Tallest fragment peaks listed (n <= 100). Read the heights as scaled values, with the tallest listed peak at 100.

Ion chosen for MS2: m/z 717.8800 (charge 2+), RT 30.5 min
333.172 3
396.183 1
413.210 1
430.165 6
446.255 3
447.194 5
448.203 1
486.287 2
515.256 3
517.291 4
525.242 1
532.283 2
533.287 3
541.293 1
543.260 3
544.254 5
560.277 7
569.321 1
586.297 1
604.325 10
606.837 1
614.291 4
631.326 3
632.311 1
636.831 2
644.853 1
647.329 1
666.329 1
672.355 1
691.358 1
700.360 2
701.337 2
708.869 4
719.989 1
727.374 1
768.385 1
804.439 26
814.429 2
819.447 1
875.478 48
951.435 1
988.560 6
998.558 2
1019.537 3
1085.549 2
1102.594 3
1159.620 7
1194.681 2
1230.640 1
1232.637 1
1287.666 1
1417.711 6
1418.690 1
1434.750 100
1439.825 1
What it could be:
1. FGAGNIASISAIEGK (0.99)
Share of listed intensity explained: 81%
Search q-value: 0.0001
Taxon: Periconia digitata
Observed mass: 1433.745 Da
Peptide ends: one end was not made by the enzyme
Residues the ladder does not order: G4-N5, S8-I9, E13-K15
Annotation: 333.172 -> y3, 446.255 -> y4, 517.291 -> y5, 604.325 -> y6, 804.439 -> y8, 875.478 -> y9, 988.560 -> y10, 1159.620 -> y12, 1230.640 -> y13, 1287.666 -> y14, 447.194 -> b5, 560.277 -> b6, 631.326 -> b7, 1102.594 -> b12, 606.837 -> y13-H2O 2+, 430.165 -> b5-NH3, 543.260 -> b6-NH3, 614.291 -> b7-NH3, 1085.549 -> b12-NH3, 532.283 -> a6, 708.869 -> precursor-H2O 2+, 1434.750 -> precursor

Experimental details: The sample originates from Periconia digitata. Experimental condition: strain: Y3 (CNCM I-4278); material: mycelium. Digestion of the proteins employed trypsin. The spectra were recorded on timsTOF Pro.